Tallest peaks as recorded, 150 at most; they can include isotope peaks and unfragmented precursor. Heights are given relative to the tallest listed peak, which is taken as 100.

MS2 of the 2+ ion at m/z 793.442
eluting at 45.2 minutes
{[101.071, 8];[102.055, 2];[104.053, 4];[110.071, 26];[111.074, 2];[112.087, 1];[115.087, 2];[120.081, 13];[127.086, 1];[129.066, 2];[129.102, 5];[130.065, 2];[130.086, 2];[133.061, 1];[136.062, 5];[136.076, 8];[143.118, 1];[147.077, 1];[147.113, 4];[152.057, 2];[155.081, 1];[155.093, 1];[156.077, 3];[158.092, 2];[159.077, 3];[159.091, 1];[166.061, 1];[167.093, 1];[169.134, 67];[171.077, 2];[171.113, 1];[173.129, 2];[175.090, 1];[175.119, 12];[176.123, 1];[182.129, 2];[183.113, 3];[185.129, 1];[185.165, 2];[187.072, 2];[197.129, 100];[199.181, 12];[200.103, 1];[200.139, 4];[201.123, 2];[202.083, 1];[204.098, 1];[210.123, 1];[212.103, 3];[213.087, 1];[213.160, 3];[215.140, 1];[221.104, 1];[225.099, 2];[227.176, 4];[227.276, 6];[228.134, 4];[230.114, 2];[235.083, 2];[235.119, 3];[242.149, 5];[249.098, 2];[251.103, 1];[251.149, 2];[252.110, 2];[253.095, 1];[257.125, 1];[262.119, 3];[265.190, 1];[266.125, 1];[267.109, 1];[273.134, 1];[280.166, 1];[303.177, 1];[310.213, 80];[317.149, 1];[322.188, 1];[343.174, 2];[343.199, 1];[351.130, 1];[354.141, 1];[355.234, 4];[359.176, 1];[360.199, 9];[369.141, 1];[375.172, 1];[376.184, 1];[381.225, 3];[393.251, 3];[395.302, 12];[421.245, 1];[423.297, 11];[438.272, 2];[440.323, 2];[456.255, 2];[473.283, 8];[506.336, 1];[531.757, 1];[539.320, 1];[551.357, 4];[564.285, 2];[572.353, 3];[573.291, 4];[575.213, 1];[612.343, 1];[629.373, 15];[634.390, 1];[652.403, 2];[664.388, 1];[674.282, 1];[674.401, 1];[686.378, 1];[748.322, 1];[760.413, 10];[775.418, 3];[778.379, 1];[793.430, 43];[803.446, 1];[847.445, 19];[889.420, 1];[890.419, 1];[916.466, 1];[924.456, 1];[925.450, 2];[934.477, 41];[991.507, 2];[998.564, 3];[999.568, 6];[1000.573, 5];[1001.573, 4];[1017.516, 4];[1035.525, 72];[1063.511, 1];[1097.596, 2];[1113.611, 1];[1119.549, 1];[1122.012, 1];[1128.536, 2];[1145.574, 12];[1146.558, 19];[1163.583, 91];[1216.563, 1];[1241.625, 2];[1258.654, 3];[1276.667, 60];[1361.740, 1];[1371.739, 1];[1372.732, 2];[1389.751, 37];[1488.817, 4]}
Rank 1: PVLIQTSSMGVIGGAR
Estimated confidence: 99%
Monoisotopic mass: 1584.8658 Da | Explained intensity: 75% | Bond coverage: 14 of 15 | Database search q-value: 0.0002 | Measured neutral mass: 1584.869 Da
Annotated peaks: 175.119 y1, 303.177 y3, 360.199 y4, 473.283 y5, 572.353 y6, 629.373 y7, 760.413 y8, 847.445 y9, 934.477 y10, 1035.525 y11, 1163.583 y12, 1276.667 y13, 1389.751 y14, 1488.817 y15, 197.129 b2, 310.213 b3, 423.297 b4, 551.357 b5, 652.403 b6, 158.092 y1-NH3, 343.174 y4-NH3, 456.255 y5-NH3, 612.343 y7-NH3, 916.466 y10-H2O, 1017.516 y11-H2O, 1145.574 y12-H2O, 1146.558 y12-NH3, 573.291 y12-H2O++, 1258.654 y13-H2O, 1371.739 y14-H2O, 1372.732 y14-NH3, 686.378 y14-H2O++, 634.390 b6-H2O, 169.134 a2, 395.302 a4, 129.066 int. GA, 143.118 int. IG-CO, 171.113 int. IG, 185.165 int. VL-CO, 199.181 int. LI-CO, 212.103 int. QT-H2O, 213.160 int. VL, 227.176 int. LI, 228.134 int. IGG, 230.114 int. QT, 242.149 int. IQ, 343.199 int. IQT, 355.234 int. LIQ, 375.172 int. SMGV, 101.071 imm. Q, 104.053 imm. M, 112.087 imm. R-NH3, 176.123 y1 iso1

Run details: The digest was prepared with trypsin. Peptide fragmentation: HCD.